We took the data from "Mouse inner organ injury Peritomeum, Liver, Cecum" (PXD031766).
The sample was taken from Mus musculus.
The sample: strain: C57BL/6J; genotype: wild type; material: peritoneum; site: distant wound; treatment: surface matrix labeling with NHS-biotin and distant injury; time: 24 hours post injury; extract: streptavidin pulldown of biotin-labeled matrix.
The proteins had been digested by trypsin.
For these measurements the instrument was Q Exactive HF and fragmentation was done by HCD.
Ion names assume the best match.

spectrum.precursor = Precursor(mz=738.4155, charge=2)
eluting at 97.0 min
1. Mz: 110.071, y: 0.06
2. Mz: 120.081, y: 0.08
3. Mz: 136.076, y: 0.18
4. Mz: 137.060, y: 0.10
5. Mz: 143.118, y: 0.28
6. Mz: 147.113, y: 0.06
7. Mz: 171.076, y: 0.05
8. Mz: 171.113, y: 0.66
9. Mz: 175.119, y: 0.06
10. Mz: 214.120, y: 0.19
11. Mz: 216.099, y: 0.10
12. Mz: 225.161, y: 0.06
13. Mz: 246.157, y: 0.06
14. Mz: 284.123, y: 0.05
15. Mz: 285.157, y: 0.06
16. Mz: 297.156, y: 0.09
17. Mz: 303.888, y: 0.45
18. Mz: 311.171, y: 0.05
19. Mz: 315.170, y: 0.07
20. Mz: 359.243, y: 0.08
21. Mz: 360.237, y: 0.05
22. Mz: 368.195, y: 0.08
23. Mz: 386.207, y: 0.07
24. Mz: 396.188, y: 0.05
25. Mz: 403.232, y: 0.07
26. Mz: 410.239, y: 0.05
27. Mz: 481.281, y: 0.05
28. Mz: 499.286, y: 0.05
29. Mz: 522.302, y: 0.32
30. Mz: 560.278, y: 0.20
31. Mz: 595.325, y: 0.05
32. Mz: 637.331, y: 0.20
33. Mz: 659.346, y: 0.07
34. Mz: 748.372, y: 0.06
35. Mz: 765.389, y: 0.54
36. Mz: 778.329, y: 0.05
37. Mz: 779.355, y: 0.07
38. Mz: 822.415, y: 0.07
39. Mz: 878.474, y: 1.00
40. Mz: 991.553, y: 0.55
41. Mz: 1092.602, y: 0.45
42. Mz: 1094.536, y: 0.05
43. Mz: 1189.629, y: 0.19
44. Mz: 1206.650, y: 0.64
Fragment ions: y1 at 175.119 | y2 at 246.157 | y3 at 359.243 | y4 at 522.302 | y5 at 637.331 | y6 at 765.389 | y7 at 878.474 | y8 at 991.553 | y9 at 1092.602 | y10 at 1206.650 | b2 at 171.113 | y10-NH3 at 1189.629 | a2 at 143.118 | int(VN) at 214.120 | int(NT) at 216.099 | int(AVN) at 285.157 | Imm-Y at 136.076
First choice: VAVNTLLQDYLAR
Reliability: very high, 99%
PTMs: none
Chemical formula: C66H110N18O20
Calculated mass: 1474.8144 Da
Matched intensity: 71%
Backbone bonds with an ion: 11 of 12
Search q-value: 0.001
Source protein: Cartilage intermediate layer protein 2 (Cilp2, D3Z7H8)
Protein positions: 1027-1039
Species: Mus musculus
Neutral mass: 1474.816 Da
Order not shown by the fragments: V1-A2